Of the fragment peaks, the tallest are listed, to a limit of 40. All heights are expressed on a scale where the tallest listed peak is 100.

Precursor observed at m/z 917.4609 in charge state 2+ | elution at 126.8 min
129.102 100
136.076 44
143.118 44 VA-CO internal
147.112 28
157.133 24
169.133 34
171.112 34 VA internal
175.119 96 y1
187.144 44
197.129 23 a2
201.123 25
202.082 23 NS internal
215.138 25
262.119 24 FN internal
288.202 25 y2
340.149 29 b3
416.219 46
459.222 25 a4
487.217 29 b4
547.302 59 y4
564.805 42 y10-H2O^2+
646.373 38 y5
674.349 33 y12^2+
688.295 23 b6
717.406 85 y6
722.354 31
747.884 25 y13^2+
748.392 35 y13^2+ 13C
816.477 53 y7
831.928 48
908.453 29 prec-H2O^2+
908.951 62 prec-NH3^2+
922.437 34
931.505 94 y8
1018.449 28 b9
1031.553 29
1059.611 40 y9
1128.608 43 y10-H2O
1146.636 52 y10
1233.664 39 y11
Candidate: [Gln->pyro-Glu]-QLDFNSSKDVAVMQLR [high, 99%]
Mods: cyclisation to pyroglutamate on the N-terminus; Mass error: -1.0 ppm; Bonds covered: 12 of 15; Neutral mass: 1832.907 Da; Stretches of unproven order: Q1-D3, M13-Q14

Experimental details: The study covers Homo sapiens and Mus musculus. Protein digestion was performed with trypsin. What were the spectra measured on? Q Exactive.